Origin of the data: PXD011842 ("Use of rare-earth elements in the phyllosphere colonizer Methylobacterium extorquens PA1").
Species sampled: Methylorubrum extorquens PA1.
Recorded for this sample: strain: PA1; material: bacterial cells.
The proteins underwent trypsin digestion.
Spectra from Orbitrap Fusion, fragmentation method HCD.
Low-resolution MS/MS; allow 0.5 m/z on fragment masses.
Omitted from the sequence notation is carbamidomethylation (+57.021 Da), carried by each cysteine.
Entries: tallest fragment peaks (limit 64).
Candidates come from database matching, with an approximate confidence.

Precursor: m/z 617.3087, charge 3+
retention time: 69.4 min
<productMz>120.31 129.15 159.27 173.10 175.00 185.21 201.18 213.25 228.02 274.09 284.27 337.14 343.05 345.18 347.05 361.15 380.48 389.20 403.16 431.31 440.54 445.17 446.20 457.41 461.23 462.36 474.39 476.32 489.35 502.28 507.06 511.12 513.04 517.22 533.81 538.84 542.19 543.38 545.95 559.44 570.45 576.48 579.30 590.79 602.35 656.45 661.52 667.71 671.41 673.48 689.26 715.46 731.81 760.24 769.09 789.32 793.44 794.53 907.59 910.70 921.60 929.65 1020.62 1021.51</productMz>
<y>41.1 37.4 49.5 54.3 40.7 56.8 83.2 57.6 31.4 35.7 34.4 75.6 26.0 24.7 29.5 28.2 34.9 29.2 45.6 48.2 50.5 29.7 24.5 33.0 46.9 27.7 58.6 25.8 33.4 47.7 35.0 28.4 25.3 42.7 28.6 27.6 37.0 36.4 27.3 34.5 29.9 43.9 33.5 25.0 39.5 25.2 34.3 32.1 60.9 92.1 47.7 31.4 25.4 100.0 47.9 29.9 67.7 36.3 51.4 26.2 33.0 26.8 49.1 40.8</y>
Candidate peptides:
#1 AEICIDKLFSPDGATGR: confident
Mass error: +0.1 ppm | Bonds covered: 10 of 16 | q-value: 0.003
Marked peaks:
m/z 120.31: imm(F)
m/z 173.10: a2
m/z 175.00: y1
m/z 201.18: b2
m/z 461.23: y5
m/z 474.39: b4
m/z 511.12: y10²⁺
m/z 513.04: y14³⁺
m/z 545.95: b9²⁺
m/z 576.48: y6
m/z 656.45: y7-NH3
m/z 673.48: y7
m/z 689.26: y13²⁺
m/z 769.09: y14²⁺
m/z 907.59: y9
m/z 1020.62: y10